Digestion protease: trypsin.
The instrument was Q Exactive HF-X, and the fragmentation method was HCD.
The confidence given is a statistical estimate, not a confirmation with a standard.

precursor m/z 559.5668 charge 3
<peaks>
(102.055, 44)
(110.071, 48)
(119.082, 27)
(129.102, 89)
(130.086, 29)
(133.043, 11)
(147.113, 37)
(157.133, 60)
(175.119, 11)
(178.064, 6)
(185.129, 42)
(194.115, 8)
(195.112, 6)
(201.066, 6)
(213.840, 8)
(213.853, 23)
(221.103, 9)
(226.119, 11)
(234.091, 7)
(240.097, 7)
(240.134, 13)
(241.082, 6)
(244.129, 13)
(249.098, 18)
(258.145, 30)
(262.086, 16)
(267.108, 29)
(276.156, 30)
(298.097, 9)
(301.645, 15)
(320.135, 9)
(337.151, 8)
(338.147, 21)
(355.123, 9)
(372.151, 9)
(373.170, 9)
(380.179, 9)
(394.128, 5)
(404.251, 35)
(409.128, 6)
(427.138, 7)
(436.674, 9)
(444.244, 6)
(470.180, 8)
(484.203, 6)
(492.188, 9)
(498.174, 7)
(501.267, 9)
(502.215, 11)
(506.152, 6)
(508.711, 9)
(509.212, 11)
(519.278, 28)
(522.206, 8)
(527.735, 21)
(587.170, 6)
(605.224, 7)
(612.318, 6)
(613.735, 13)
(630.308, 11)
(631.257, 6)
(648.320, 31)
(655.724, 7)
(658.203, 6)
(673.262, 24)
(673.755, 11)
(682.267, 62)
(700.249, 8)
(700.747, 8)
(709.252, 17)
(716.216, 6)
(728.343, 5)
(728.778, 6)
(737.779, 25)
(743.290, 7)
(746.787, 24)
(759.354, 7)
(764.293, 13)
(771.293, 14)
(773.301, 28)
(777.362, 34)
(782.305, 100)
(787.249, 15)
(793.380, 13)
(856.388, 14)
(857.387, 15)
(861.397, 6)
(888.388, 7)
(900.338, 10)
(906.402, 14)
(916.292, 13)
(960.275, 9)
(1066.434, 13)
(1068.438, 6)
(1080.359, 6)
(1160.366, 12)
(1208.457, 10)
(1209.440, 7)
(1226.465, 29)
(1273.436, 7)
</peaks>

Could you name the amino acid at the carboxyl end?
Lysine, i.e. K.

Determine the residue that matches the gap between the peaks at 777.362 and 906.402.
Subtraction gives 129.040, which matches the residue mass of glutamate (E) (129.043).

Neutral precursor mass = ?
With 1.00728 as the proton mass, (m/z − 1.00728) × 3 = 1675.679 Da.

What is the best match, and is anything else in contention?
LAEHC[Carbamidomethyl]C[Carbamidomethyl]EEEDKEK
Conf.: confident
Competing matches: -

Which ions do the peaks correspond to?
102.06	Imm-E
110.07	Imm-H
129.10	y1-18
130.09	y1-17
133.04	Imm-C(cam)
147.11	y1
157.13	a2
185.13	b2
194.12	y3-17(2+)
226.12	b4(2+)
244.13	int DK
249.10	int EH-18
258.15	y2-18
267.11	int EH
276.16	y2
298.10	int HC[Carbamidomethyl]
320.14	int AEH-18
338.15	int AEH
373.17	int EDK
380.18	y6-18(2+)
404.25	y3
409.13	int EHC[Carbamidomethyl]-18
427.14	int EHC[Carbamidomethyl]
498.17	int AEHC[Carbamidomethyl]
501.27	y4-18
502.22	int EEDK
519.28	y4
587.17	int EHC[Carbamidomethyl]C[Carbamidomethyl]
605.22	y9-17(2+)
613.74	y9(2+)
630.31	y5-18
648.32	y5
673.26	y10-18(2+)
673.76	y10-17(2+)
682.27	y10(2+)
737.78	y11-18(2+)
746.79	y11(2+)
759.35	y6-18
771.29	b6
773.30	y12-18(2+)
777.36	y6
782.31	y12(2+)
888.39	y7-18
900.34	b7
906.40	y7
1066.43	y8
1208.46	y9-18
1209.44	y9-17
1226.47	y9
1273.44	b10

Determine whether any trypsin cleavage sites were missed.
The count is 1, after K11.

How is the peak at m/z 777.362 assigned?
m/z 777.362 = y6; the last 6 residues (EEDKEK), charge 1+.

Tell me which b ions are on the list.
b2, b4, b6, b7 and b10.